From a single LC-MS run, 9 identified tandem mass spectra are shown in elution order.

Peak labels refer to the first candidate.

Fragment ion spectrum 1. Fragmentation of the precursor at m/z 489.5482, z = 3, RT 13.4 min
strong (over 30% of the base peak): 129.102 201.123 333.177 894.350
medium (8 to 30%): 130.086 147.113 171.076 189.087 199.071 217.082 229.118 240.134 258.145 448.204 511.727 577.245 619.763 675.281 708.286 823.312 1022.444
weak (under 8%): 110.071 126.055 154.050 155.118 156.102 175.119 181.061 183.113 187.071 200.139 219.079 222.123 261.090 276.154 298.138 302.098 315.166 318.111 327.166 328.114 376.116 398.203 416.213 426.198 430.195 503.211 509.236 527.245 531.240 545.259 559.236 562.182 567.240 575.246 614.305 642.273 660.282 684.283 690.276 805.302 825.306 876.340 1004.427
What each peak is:
129.102	y1-H2O
130.086	y1-NH3
147.113	y1
187.071	int. AD
189.087	int. ES-CO
199.071	int. ES-H2O
200.139	int. KA
201.123	a2
217.082	int. ES
229.118	b2
258.145	y2-H2O
261.090	int. ME
276.154	y2
298.138	b3-H2O
302.098	int. EDG
315.166	y3-H2O
318.111	int. ADM
333.177	y3
376.116	int. DME
416.213	int. SEKA
430.195	y4-H2O
448.204	y4
503.211	y9-NH3++
511.727	y9++
559.236	y5-H2O
567.240	y10-H2O++
577.245	y5
619.763	y11++
675.281	y12-H2O++
684.283	y12++
690.276	y6-H2O
708.286	y6
805.302	y7-H2O
823.312	y7
876.340	y8-H2O
894.350	y8
1004.427	y9-H2O
1022.444	y9
Peptide call: VESEKADMEDGEK (99%)
Error: -1.0 ppm

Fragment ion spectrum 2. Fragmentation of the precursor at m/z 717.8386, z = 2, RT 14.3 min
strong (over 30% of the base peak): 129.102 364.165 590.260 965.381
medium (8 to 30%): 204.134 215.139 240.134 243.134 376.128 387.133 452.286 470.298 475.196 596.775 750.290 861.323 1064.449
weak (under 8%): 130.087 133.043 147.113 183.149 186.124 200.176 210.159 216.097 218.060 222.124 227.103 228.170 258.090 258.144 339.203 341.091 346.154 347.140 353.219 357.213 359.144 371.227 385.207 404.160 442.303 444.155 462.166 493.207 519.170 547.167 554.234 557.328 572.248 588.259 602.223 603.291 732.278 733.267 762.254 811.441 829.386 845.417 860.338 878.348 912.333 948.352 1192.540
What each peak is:
129.102	y1-H2O
130.087	y1-NH3
133.043	imm. C(cam)
147.113	y1
186.124	y2-H2O
200.176	int. KV-CO
204.134	y2
215.139	a2
216.097	int. SQ
218.060	int. C(cam)G
227.103	int. PE
228.170	int. KV
240.134	int. EK-H2O
243.134	b2
258.090	int. C(cam)P
258.144	int. EK
339.203	int. EKV-H2O
346.154	y3-H2O
347.140	y3-NH3
353.219	b3-H2O
357.213	int. EKV
364.165	y3
371.227	b3
376.128	int. SQC(cam)
387.133	int. C(cam)PE
442.303	a4
444.155	int. PEC(cam)G
452.286	b4-H2O
470.298	b4
475.196	y4-H2O
493.207	y4
547.167	int. C(cam)PEC(cam)
557.328	b5
572.248	y5-H2O
588.259	y10-NH3++
590.260	y5
596.775	y10++
732.278	y6-H2O
733.267	y6-NH3
750.290	y6
845.417	b7
860.338	y7-H2O
861.323	y7-NH3
878.348	y7
948.352	y8-NH3
965.381	y8
1064.449	y9
1192.540	y10
Peptide call: LEKVSQC(cam)PEC(cam)GK (99%)
Error: -1.1 ppm

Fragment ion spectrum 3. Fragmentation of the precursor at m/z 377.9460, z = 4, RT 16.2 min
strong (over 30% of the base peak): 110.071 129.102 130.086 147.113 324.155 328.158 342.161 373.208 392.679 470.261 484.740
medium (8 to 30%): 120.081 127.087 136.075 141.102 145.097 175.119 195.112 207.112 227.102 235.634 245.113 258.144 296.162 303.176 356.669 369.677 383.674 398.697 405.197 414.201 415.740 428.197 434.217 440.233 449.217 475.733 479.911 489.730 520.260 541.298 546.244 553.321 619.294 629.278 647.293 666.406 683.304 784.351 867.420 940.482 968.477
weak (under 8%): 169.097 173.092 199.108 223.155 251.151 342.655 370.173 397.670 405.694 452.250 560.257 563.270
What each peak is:
110.071	imm. H
129.102	y1-H2O
130.086	y1-NH3
141.102	int. AP-CO
145.097	a2
147.113	y1
169.097	int. AP
173.092	b2
195.112	int. PP
199.108	int. PE-CO
223.155	int. HL-CO
227.102	int. PE
235.634	y4++
251.151	int. HL
258.144	y2-H2O
324.155	int. PPE
373.208	y3
428.197	b8++
452.250	y4-H2O
470.261	y4
475.733	b9-H2O++
479.911	y13+++
484.740	b9++
520.260	b10++
541.298	y5
940.482	a9
968.477	b9
Peptide call: ATGRMNSHLAPPEK (99%)
Error: -1.1 ppm

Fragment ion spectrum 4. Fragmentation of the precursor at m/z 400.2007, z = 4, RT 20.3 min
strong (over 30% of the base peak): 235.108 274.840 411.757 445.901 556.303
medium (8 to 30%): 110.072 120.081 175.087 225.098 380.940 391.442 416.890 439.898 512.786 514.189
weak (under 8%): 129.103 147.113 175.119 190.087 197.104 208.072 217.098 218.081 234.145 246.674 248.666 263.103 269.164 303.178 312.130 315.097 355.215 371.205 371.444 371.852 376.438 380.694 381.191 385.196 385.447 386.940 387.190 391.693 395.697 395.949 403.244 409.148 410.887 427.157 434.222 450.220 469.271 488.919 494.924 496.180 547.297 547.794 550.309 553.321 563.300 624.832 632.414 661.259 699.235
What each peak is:
110.072	imm. H
120.081	imm. F
175.119	y1
197.104	int. SH-CO
225.098	int. SH
235.108	a2
263.103	b2
274.840	y6+++
303.178	y2
312.130	int. SHS
355.215	y5++
371.205	y9+++
371.444	y12++++
395.697	precursor-H2O++++
395.949	precursor-NH3++++
403.244	y6-NH3++
411.757	y6++
416.890	y10+++
427.157	int. HSSD
445.901	y11+++
469.271	y7++
494.924	y12+++
512.786	y8++
547.297	y9-H2O++
547.794	y9-NH3++
553.321	y4
556.303	y9++
624.832	y10++
661.259	b6
Peptide call: DFSHSSDLRIHQR (99%)
Error: -1.3 ppm

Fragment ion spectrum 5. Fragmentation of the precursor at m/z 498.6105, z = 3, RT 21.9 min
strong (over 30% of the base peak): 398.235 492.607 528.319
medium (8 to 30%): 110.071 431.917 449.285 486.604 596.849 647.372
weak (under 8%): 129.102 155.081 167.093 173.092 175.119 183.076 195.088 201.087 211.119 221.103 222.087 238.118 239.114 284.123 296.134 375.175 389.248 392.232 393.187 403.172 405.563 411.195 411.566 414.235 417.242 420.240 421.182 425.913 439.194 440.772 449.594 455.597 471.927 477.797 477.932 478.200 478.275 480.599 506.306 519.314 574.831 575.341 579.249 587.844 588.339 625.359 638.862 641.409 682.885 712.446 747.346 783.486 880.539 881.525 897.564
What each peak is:
110.071	imm. H
167.093	int. HG-CO
173.092	a2
175.119	y1
183.076	b2-H2O
195.088	int. HG
201.087	b2
211.119	int. TH-CO
221.103	int. TH-H2O
239.114	int. TH
284.123	b3-H2O
296.134	int. THG
389.248	y3
393.187	int. HGTP
398.235	y11+++
411.195	a4
421.182	b4-H2O
431.917	y12+++
439.194	b4
440.772	y8-NH3++
449.285	y8++
455.597	y13+++
478.200	b5-H2O
492.607	precursor-H2O+++
519.314	y10-H2O++
528.319	y10++
579.249	b6-H2O
587.844	y11-H2O++
588.339	y11-NH3++
596.849	y11++
638.862	y12-NH3++
641.409	y5-NH3
647.372	y12++
682.885	y13++
712.446	y6-NH3
747.346	b8-H2O
783.486	y7-NH3
880.539	y8-NH3
897.564	y8
Peptide call: EATHGTPAALRTLR (99%)
Error: -0.9 ppm

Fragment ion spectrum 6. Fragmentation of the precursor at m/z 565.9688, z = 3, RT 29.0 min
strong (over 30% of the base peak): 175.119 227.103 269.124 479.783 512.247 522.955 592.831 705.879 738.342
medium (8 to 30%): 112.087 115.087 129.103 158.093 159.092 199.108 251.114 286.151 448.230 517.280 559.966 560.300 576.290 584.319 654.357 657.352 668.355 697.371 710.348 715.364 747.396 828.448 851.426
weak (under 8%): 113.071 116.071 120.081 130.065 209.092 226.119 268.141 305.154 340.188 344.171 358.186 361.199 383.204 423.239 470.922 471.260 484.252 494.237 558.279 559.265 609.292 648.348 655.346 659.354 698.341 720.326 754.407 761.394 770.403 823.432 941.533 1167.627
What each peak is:
112.087	imm. R-NH3
158.093	y1-NH3
159.092	imm. W
175.119	y1
199.108	int. PE-CO
209.092	int. PE-H2O
227.103	int. PE
268.141	b2-H2O
269.124	b2-NH3
286.151	b2
305.154	b5++
340.188	int. PEL
344.171	y2-NH3
358.186	y5-NH3++
361.199	y2
383.204	b3
423.239	y6++
448.230	y3
470.922	y11+++
471.260	y11+++ iso1
479.783	y7++
484.252	a4
494.237	b4-H2O
512.247	b4
522.955	y12+++
558.279	y4-H2O
559.265	y4-NH3
559.966	precursor-H2O+++
560.300	precursor-H2O+++ iso1
576.290	y4
584.319	y9-NH3++
592.831	y9++
648.348	y10-H2O++
657.352	y10++
659.354	b11-H2O++
668.355	b11++
697.371	y11-NH3++
705.879	y11++
710.348	a6
715.364	y5-NH3
720.326	b6-H2O
738.342	b6
761.394	b12++
823.432	a7
828.448	y6-NH3
851.426	b7
941.533	y7-NH3
1167.627	y9-NH3
Peptide call: ERPEPELIRQSWR (99%)
Error: -0.4 ppm

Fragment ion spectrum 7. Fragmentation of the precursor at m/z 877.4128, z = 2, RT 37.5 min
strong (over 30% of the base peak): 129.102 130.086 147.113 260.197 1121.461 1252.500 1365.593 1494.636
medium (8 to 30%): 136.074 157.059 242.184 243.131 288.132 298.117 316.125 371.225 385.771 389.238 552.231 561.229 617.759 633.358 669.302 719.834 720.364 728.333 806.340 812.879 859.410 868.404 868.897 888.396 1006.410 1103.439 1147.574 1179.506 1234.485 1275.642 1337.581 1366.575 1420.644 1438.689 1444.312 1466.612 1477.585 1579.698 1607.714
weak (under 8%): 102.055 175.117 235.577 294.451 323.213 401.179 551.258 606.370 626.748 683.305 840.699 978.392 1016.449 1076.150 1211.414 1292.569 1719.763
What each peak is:
102.055	a1
129.102	y1-H2O
130.086	y1-NH3
136.074	imm. Y
147.113	y1
242.184	y2-H2O
243.131	int. LE
260.197	y2
288.132	a2
298.117	b2-H2O
316.125	b2
371.225	y3-H2O
389.238	y3
401.179	int. RED
552.231	b8-H2O++
561.229	b8++
617.759	b9-H2O++
626.748	b9++
633.358	y5
683.305	b10++
812.879	y12++
859.410	y7-H2O
868.404	precursor-H2O++
868.897	precursor-NH3++
1103.439	b8-H2O
1121.461	b8
1147.574	y9
1234.485	b9-H2O
1252.500	b9
1275.642	y10
1365.593	b10
1438.689	y11
1477.585	b11-NH3
1494.636	b11
1607.714	b12
Peptide call: EWYQNREDMLELK (99%)
Error: -1.8 ppm

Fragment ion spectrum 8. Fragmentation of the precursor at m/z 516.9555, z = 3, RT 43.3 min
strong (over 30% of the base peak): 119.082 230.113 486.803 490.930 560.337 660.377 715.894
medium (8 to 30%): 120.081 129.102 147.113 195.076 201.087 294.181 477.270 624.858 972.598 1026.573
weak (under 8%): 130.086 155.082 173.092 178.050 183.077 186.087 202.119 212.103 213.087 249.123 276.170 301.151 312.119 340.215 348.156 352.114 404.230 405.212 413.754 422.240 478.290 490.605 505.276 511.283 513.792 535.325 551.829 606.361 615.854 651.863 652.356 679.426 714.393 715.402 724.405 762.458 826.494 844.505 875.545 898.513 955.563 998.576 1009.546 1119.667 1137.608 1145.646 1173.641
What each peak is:
120.081	imm. F
129.102	y1-H2O
130.086	y1-NH3
147.113	y1
173.092	int. AE-CO
183.077	int. AE-H2O
201.087	int. AE
202.119	a2
212.103	b2-H2O
213.087	b2-NH3
230.113	b2
276.170	y2-H2O
294.181	y2
301.151	b3
348.156	int. AEF
404.230	y3-H2O
405.212	y3-NH3
422.240	y3
478.290	y8-NH3++
486.803	y8++
511.283	precursor-NH3+++
535.325	y4
551.829	y9-NH3++
560.337	y9++
606.361	y5
615.854	y10-H2O++
624.858	y10++
651.863	y11-NH3++
660.377	y11++
679.426	int. PLRALQ
715.402	y12-H2O++
715.894	y12-NH3++
724.405	y12++
762.458	y6
875.545	y7
972.598	y8
1119.667	y9
Peptide call: TQAEFPLRALQFK (99%)
Error: -0.9 ppm

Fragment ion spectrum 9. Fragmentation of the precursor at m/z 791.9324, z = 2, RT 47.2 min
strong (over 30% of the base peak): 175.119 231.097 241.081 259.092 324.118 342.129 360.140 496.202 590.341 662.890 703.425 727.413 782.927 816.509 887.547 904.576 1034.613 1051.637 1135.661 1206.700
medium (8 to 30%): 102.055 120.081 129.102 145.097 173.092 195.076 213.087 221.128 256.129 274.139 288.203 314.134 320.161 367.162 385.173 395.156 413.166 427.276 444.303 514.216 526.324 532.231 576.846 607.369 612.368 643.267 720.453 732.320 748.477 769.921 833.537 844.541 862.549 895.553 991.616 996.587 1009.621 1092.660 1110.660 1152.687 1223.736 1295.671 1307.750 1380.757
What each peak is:
102.055	a1
120.081	imm. F
145.097	int. TA-CO
173.092	int. TA
175.119	y1
231.097	a2
241.081	b2-H2O
256.129	int. TAT-H2O
259.092	b2
274.139	int. TAT
288.203	y2
320.161	int. ATF
342.129	b3-H2O
360.140	b3
413.166	b4-H2O
427.276	y3-NH3
444.303	y3
514.216	b5-H2O
526.324	y8++
532.231	b5
576.846	y9++
590.341	y4-NH3
607.369	y4
612.368	y10++
662.890	y11++
703.425	y5-NH3
720.453	y5
727.413	y12++
732.320	b7-H2O
782.927	precursor-H2O++
816.509	y6-NH3
833.537	y6
887.547	y7-NH3
904.576	y7
1034.613	y8-NH3
1051.637	y8
1135.661	y9-NH3
1152.687	y9
1206.700	y10-NH3
1223.736	y10
1295.671	b11
1307.750	y11-NH3
Peptide call: EETATFALLYRLR (99%)
Error: -0.8 ppm

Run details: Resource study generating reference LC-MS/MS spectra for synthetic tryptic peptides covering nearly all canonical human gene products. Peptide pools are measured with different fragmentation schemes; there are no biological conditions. Sample details: run type: standard. Fragmentation used: HCD. No biological sample was used; the peptides were synthesised.